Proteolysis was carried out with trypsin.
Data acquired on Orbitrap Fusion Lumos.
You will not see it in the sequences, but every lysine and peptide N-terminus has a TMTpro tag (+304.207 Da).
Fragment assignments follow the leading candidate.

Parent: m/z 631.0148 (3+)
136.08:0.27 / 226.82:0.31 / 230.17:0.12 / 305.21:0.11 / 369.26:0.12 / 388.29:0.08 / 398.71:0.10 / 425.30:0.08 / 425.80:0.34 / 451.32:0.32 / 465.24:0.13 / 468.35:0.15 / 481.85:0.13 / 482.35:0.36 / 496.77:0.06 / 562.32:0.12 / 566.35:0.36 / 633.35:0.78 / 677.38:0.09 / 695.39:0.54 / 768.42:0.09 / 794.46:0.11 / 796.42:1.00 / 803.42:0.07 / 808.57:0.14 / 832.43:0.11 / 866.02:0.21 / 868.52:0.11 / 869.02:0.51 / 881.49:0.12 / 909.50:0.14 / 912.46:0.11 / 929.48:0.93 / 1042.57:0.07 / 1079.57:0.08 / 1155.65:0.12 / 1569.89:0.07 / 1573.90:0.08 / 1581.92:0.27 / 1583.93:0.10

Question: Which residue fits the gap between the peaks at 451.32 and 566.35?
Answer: With a residue mass of 115.03, aspartate (D) matches the gap of 115.03.

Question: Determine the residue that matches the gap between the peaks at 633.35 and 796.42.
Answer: The separation is 163.07, consistent with tyrosine (Y) at residue mass 163.06.

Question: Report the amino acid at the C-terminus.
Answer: K, lysine.

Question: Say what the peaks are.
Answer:
136.08 → imm. Y
305.21 → cleaved tag
451.32 → y1+
562.32 → b3+
566.35 → y2+
633.35 → b4+
677.38 → y3-H2O+
695.39 → y3+
768.42 → a5+
794.46 → y4+
796.42 → b5+
881.49 → y5+
909.50 → b6+
1079.57 → b8-H2O+

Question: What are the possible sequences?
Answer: AEGAYLTSVEDK
Estimated confidence: 99%
Close rivals: none

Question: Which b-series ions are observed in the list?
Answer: b3, b4, b5 and b6.

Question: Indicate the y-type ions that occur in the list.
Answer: y1, y2, y3, y4 and y5.

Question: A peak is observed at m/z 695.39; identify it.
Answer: m/z 695.39 is labelled y3+, which refers to the last 3 residues (EDK), charge 1+.